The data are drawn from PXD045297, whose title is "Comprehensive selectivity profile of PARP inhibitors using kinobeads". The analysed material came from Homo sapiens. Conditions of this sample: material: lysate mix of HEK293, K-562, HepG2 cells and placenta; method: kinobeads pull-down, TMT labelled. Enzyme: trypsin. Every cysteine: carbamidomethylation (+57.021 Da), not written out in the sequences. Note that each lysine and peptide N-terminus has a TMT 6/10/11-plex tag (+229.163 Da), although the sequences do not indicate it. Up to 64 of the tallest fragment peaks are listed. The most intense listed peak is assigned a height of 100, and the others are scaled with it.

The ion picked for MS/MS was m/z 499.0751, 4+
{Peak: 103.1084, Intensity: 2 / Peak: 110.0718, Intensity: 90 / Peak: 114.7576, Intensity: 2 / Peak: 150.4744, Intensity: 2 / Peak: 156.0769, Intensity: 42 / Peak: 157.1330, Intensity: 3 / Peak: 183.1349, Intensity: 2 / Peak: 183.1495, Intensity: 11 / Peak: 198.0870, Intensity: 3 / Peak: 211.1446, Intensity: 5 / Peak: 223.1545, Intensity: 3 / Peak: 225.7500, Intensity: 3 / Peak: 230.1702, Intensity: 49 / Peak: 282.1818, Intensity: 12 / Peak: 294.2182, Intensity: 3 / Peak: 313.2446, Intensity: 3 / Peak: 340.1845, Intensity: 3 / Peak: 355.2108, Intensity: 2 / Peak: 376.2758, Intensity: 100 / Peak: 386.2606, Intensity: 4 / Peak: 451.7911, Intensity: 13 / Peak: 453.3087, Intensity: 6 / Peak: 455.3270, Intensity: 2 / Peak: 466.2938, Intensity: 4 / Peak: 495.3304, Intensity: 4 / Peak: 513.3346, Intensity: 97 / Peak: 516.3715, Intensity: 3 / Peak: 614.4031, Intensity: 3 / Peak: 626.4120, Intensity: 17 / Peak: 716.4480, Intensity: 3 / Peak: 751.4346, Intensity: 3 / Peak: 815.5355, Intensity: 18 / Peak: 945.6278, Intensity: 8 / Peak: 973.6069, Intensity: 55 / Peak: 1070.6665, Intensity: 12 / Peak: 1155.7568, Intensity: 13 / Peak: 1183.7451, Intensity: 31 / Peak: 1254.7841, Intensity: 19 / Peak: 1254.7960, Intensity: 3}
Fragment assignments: {"y1": 376.2758, "y2": 513.3346, "y3": 626.4120, "b1++": 294.2182, "b3": 815.5355, "b4++": 451.7911, "b5": 973.6069, "b6": 1070.6665, "b7": 1183.7451, "b8": 1254.7841, "a7": 1155.7568, "int. PL-CO": 183.1495, "int. PL": 211.1446, "int. APL": 282.1818, "imm(H)": 110.0718, "intact tag": 230.1702}
Proposed peptides:
  KIDSAPLALLHK | 99%
PTMs: only the fixed ones
Bond coverage: 10 of 11
Protein match: Serine/threonine-protein kinase Chk1 (CHEK1, O14757)
Protein positions: 233-244
Taxon: Homo sapiens